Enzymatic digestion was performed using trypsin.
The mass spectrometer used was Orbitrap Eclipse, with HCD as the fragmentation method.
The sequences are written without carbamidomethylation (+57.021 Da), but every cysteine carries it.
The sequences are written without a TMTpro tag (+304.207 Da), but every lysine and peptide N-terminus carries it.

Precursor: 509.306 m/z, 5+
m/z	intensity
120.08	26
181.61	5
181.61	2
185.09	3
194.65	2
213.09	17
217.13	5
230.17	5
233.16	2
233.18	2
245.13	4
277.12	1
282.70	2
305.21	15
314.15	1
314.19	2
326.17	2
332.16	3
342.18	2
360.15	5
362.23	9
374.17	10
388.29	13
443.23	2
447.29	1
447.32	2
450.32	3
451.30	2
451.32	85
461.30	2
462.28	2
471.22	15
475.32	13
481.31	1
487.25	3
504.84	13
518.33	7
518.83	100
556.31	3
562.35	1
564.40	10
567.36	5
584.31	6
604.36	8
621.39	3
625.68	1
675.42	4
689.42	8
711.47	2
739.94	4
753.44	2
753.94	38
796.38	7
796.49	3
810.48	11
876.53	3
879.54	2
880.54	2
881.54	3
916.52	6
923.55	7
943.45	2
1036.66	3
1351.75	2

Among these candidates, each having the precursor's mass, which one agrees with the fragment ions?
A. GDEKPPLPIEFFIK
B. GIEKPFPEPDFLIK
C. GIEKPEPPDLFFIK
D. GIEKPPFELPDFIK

Option D. Matched b and y fragment ions: 7 for A, 11 for B, 12 for C and 16 for D.

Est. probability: 99%
Identified fragments:
y1: 451.32
y2: 564.40
y2^2+: 282.70
y3: 711.47
y5: 923.55
y5^2+: 462.28
b1: 362.23
b2: 475.32
b3: 604.36
b4: 1036.66
b4^2+: 518.83
b5^2+: 567.36
b7^2+: 689.42
b8^2+: 753.94
b9^2+: 810.48
b11^2+: 916.52
a2: 447.32
int. PD-28: 185.09
int. PD: 213.09
int. PF-28: 217.13
int. PF: 245.13
int. FE: 277.12
int. LPD: 326.17
int. PPF: 342.18
int. PDF: 360.15
int. PFE: 374.17
int. PPFE: 471.22
int. PFEL: 487.25
int. EK: 562.35
int. PPFEL: 584.31
imm F: 120.08
intact tag: 305.21